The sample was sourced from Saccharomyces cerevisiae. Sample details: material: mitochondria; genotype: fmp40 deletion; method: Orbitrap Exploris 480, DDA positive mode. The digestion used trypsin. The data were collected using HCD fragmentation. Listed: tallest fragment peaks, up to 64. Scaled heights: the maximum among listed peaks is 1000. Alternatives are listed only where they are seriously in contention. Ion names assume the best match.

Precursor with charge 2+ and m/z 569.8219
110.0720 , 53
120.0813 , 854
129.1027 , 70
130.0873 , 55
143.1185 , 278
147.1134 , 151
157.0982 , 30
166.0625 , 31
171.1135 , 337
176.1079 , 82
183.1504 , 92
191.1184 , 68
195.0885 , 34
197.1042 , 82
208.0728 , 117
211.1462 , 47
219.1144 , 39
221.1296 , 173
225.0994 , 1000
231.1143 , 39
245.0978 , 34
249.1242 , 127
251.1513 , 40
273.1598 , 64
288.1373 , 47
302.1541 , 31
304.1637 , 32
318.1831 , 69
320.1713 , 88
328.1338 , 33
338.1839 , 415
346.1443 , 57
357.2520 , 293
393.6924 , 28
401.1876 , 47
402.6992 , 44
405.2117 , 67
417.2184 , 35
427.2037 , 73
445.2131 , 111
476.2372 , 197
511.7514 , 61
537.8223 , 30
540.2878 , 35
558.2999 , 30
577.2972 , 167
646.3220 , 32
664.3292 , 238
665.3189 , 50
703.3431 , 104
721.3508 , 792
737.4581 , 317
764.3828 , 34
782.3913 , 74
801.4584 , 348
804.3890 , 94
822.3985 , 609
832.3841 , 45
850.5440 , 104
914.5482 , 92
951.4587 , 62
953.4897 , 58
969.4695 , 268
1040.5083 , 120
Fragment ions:
110.0720  immonium H
129.1027  y1-18
130.0873  y1-17
147.1134  y1
197.1042  a2
225.0994  b2
320.1713  b3-18
328.1338  int PM[Oxidation]T-18
338.1839  b3
346.1443  int PM[Oxidation]T
357.2520  y3
445.2131  int PM[Oxidation]TV
537.8223  p-64^2
737.4581  y7-64
764.3828  b7-18
782.3913  b7
801.4584  y7
850.5440  y8-64
914.5482  y8
Shortlist:
1. SHLPM[Oxidation]TVPIK 60%
Observed mass: 1137.629 Da